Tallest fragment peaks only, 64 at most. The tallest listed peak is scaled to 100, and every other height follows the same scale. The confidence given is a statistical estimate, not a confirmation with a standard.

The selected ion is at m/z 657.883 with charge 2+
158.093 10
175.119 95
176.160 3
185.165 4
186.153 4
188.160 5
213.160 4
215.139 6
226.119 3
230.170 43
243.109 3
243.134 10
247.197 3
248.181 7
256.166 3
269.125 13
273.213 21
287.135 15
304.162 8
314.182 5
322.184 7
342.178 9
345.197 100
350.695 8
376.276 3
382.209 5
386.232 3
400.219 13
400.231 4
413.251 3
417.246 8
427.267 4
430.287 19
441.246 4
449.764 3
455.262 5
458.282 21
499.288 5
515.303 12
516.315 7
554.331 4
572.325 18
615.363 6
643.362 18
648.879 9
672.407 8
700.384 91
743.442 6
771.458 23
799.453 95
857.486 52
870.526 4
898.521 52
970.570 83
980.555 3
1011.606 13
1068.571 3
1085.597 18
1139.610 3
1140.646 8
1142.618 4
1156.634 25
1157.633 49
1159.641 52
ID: (tmt)-DIGGAGVVLER 99%
Mods: a TMT 6/10/11-plex tag on the N-terminus; Calculated mass: 1313.7506 Da; Explained intensity: 76%; Bonds covered: 10 of 10; From protein: RE09178p (bumpel, Q8SXL4); Location: 213-223; Neutral mass: 1313.751 Da; Stretches of unproven order: none
Labelled peaks: 345.20 is b1; 799.45 is b7; 175.12 is y1; 700.38 is b6; 970.57 is y10; 857.49 is y9; 898.52 is b8; 230.17 is cleaved tag; 771.46 is a7; 458.28 is b2; 430.29 is a2; 643.36 is b5; 572.33 is b4; 287.14 is y2-NH3; 400.22 is y3-NH3; 1011.61 is b9; 515.30 is b3; 158.09 is y1-NH3; 243.13 is int LE; 648.88 is precursor-H2O 2+; 672.41 is y6; 417.25 is y3; 304.16 is y2; 1140.65 is b10; 516.32 is y4; 743.44 is y7; 615.36 is a5; 215.14 is int LE-CO; 499.29 is y4-NH3; 870.53 is a8; 213.16 is int VL; 185.17 is int VL-CO; 243.11 is int GGAG; 256.17 is int GVV

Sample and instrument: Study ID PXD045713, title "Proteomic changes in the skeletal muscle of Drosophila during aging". Biological source: Drosophila melanogaster. Sample conditions: run type: fraction series; strain: w1118; material: thorax (skeletal muscle), male; mixed conditions: age 1 week and 8 weeks; fraction: 11. Protein cleavage by trypsin. Precursors were fragmented using HCD; instrument: Orbitrap Fusion.